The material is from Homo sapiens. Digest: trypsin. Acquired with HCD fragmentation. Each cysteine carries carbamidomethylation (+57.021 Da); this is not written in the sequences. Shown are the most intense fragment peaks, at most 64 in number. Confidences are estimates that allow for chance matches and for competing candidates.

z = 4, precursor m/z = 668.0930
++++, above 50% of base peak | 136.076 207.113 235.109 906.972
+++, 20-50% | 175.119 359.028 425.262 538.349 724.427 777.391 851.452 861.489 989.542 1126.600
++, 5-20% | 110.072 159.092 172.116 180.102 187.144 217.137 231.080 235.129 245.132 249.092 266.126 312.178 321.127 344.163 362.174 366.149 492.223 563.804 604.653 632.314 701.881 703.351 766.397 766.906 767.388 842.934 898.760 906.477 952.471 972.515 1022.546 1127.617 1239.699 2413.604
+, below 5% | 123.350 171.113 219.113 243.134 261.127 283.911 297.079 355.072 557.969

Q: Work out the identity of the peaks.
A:
imm(H) 110.072
imm(Y) 136.076
imm(W) 159.092
int. GL 171.113
y1 175.119
a2 207.113
int. ML-CO 217.137
int. M[Oxidation]T-H2O 231.080
b2 235.109
int. LE 243.134
int. ML 245.132
int. M[Oxidation]T 249.092
int. LM[Oxidation] 261.127
int. HQ 266.126
y2 312.178
int. LM[Oxidation]T-H2O 344.163
int. LM[Oxidation]T 362.174
b3 366.149
y3 425.262
y4 538.349
y8²⁺ 563.804
y10²⁺ 701.881
y5 724.427
y11²⁺ 766.397
y11²⁺ 13C 766.906
y13-NH3²⁺ 842.934
y13²⁺ 851.452
y6 861.489
y14-H2O²⁺ 906.477
y14-NH3²⁺ 906.972
y7-NH3 972.515
y7 989.542
y16²⁺ 1022.546
y8 1126.600
y9 1239.699

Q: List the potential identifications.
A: AYMLM[Oxidation]TLQGLEYLHQHWILHR
Posterior probability: 95%

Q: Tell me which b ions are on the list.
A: b2 and b3.

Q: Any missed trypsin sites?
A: Zero.

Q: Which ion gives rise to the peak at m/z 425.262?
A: That's y3 at m/z 425.262, in other words the last 3 residues (LHR), charge 1+.